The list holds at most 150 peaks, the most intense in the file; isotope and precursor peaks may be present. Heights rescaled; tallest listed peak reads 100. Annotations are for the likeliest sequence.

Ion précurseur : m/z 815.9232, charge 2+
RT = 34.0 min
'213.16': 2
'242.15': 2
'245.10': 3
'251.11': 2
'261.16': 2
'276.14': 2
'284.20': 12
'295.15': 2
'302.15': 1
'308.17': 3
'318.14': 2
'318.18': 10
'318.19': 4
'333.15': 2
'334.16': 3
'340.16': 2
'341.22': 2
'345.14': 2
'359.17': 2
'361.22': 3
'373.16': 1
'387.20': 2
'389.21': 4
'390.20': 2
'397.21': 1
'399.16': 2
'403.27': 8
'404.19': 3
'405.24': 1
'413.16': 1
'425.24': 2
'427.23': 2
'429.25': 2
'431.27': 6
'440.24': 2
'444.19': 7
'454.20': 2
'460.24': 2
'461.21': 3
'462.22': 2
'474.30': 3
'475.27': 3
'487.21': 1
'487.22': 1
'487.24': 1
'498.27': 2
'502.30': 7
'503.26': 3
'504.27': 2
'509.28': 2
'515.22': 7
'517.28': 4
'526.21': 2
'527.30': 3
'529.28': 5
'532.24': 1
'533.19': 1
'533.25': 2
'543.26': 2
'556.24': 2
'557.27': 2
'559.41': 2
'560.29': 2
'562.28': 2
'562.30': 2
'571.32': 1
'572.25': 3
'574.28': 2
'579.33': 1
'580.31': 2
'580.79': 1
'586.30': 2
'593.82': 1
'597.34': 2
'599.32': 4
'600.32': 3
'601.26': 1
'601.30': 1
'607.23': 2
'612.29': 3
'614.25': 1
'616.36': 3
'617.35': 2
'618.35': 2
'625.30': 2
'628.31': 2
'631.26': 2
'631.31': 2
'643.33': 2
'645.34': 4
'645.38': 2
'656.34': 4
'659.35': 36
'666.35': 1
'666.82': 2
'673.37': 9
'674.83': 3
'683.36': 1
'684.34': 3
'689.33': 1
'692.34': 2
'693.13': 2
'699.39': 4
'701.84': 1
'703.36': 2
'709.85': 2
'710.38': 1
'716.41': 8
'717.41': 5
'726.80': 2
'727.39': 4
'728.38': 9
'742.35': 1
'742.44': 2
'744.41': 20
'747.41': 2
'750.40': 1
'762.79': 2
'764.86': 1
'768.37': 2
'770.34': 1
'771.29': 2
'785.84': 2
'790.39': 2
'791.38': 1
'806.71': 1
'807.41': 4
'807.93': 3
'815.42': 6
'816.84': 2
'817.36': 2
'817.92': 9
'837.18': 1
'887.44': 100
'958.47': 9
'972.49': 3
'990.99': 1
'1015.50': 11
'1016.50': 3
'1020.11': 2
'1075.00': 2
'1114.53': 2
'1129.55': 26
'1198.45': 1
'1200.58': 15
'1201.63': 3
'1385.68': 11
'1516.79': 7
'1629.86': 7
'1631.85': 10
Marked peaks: 475.27 [y4] | 562.30 [y5 +S] | 659.35 [y6 +P] | 790.39 [y7 +M] | 887.44 [y8 +P] | 958.47 [y9 +A] | 1015.50 [y10 +G] | 1129.55 [y11 +N] | 1200.58 [y12 +A] | 709.85 [y14++ +AF] | 213.16 [b2 +IV] | 284.20 [b3 +A] | 431.27 [b4 +F] | 502.30 [b5 +A] | 616.36 [b6 +N] | 673.37 [b7 +G] | 744.41 [b8 +A] | 972.49 [b10 +PM] | 387.20 [y3-NH3] | 599.32 [b6-NH3] | 656.34 [b7-NH3] | 727.39 [b8-NH3] | 403.27 [a4] | 716.41 [a8] | 807.41 [prec-NH3++] | 318.18 [internal VAF] | 340.16 [internal NGAP] | 404.19 [internal AFAN] | 600.32 [b6-NH3 iso1] | 717.41 [a8 iso1] | 1016.50 [y10 iso1]
Putative peptide: IVAFANGAPMPSAQTR (confident, 99%)
Modified residues: none; Elemental formula: C71H115N21O21S; Calculated mass: 1629.8297 Da; Explained intensity: 53%; Bond coverage: 11 of 15; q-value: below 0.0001; Source protein: Polyphosphate kinase (ppk1, A0A0H3C7E3); Precursor neutral mass: 1629.832 Da

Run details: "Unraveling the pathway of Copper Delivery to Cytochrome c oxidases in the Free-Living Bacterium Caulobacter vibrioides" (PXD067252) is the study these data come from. The biological source of the sample is Caulobacter vibrioides NA1000. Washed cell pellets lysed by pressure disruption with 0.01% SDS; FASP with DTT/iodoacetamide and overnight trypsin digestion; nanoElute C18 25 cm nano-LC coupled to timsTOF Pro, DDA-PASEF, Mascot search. Proteins were cut into peptides with trypsin. Tandem mass spectra were obtained on timsTOF Pro.